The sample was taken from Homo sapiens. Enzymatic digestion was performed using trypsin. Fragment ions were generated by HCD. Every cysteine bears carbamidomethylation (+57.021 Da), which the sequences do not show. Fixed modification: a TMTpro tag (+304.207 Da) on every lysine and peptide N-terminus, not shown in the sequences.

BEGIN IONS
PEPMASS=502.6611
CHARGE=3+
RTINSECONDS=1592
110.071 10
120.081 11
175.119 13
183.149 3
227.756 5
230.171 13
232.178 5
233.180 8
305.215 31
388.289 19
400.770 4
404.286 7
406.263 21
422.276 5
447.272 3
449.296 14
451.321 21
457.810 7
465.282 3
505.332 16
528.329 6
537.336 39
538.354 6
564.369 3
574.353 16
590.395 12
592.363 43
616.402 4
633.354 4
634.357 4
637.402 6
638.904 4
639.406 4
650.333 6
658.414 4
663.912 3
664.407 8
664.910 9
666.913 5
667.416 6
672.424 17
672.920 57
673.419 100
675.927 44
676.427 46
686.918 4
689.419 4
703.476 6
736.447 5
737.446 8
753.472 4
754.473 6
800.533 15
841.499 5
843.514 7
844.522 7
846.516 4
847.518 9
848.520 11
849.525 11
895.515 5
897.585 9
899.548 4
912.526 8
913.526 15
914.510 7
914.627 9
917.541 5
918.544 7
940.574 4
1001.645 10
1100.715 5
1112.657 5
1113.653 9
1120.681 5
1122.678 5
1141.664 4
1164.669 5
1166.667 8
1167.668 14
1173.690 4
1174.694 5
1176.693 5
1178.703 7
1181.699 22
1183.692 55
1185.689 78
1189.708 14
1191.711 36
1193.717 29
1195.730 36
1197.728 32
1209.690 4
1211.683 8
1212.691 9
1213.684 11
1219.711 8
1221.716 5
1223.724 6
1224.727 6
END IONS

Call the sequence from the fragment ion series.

For the precursor at m/z 502.6611 in charge state 3+, the neutral mass is 1504.961 Da.

y-ion series, C-terminus onward, starting at 19.018 (water plus a proton):
y1 451.321: +432.303 = K(+304.21)
y ion 1001.645: +550.324 = an unassigned stretch
y ion 1100.715: +99.070 = V
MH+ - last y ion: 405.25 = T with the terminal +304.21

From the N-terminus, the b series, with one proton (1.007) as its origin:
b1 406.263: +405.256 = T with the terminal +304.21
b2 505.332: +99.069 = V
b3 592.363: +87.031 = S
b4 689.419: +97.056 = P
b6 899.548: +210.129 = maybe L/I + P; order not shown
From the last b ion up to MH+ less water: 588.41 = maybe K(+304.21) + R; order not shown

b 899.548 plus y 451.321 differs from the neutral mass plus two protons by 156.11 = R

That gives TVSP[210.129]RK; these steps do not settle the rest.

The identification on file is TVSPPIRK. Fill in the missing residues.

Gap 210.129 -> PI (210.137)
Total: 1504.959 Da calculated, 1504.961 Da from the precursor.

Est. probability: 99%
Assignments: 305.215 cleaved tag; 400.770 y4-NH3²⁺; 406.263 b1; 449.296 y5-NH3²⁺; 451.321 y1; 457.810 y5²⁺; 505.332 b2; 528.329 b7²⁺; 564.369 a3; 574.353 b3-H2O; 590.395 y2-NH3; 592.363 b3; 689.419 b4; 703.476 y3-NH3; 800.533 y4-NH3; 897.585 y5-NH3; 899.548 b6; 1001.645 y6; 1100.715 y7